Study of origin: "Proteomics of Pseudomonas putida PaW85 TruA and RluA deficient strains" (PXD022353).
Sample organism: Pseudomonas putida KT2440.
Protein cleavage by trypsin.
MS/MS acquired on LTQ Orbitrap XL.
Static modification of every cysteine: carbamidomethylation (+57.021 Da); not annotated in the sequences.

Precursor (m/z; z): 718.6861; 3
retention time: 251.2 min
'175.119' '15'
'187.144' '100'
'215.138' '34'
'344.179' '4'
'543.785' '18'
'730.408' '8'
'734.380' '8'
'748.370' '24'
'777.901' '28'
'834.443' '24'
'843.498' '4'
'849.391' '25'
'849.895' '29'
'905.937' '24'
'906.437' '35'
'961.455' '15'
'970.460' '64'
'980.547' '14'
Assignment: TLELSDFFDEITPWERR
Confidence: 90%
Other contenders: n/a
Modified residues: none; Calculated mass: 2153.0429 Da; Precursor mass error: -3.0 ppm; Matched intensity: 82%; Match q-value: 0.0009; Precursor neutral mass: 2153.036 Da
Peak identities: 175.12 y(1) | 187.14 a(2) | 215.14 b(2) | 344.18 b(3) | 543.79 y(8)++ | 748.37 y(11)++ | 849.39 y(13)++ | 849.90 y(13)++ iso1 | 905.94 y(14)++ | 906.44 y(14)++ iso1 | 961.46 y(15)-H2O++ | 970.46 y(15)++